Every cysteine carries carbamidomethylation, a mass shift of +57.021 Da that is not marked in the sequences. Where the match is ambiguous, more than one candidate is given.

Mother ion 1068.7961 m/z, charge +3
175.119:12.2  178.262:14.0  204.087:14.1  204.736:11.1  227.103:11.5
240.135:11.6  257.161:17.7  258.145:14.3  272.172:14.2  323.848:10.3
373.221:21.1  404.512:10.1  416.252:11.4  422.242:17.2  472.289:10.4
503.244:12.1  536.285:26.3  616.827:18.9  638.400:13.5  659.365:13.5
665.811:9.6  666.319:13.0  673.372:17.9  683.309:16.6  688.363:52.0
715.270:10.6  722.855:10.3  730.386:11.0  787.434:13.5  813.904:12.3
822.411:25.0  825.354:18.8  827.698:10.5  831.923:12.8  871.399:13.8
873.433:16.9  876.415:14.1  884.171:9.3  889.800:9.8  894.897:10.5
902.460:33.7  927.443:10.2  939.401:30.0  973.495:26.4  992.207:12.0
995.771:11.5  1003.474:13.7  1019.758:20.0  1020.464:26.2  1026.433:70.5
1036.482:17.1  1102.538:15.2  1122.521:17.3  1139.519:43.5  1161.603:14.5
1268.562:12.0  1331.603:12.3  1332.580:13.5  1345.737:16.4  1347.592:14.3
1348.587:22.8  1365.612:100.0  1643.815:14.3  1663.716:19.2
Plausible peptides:
* VKKNS(+79.97)VHEQEAINS(+79.97)DPELSNCENFQK	0.99
Modifications: phosphorylation on S5 and phosphorylation on S14 | Chemical formula: C127H204N38O53P2S | Error: +1.0 ppm | Measured neutral mass: 3203.366 Da
Labelled peaks:
1365.612	y11
1026.433	y8
1139.519	y9
939.401	y7
536.285	y4
1348.587	y11-17
1663.716	y14-98
616.827	b11-98^2
825.354	y6
673.372	b12-98^2
257.161	y2-18
422.242	y3
873.433	b7
683.309	y11^2
1345.737	b12-98
1161.603	b10-98
1347.592	y11-18
258.145	y2-17
871.399	b15-98^2
638.400	b6-98
666.319	b11^2 13C
1268.562	y10
227.103	internal PE
730.386	b13-98^2
665.811	b11^2

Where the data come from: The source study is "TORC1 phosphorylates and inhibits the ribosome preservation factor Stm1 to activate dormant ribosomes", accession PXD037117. Species listed for the study: Saccharomyces cerevisiae and Homo sapiens. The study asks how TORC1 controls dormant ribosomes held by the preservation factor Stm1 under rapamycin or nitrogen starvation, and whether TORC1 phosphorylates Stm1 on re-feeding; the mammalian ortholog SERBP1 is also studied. Instrument: Orbitrap Fusion Lumos.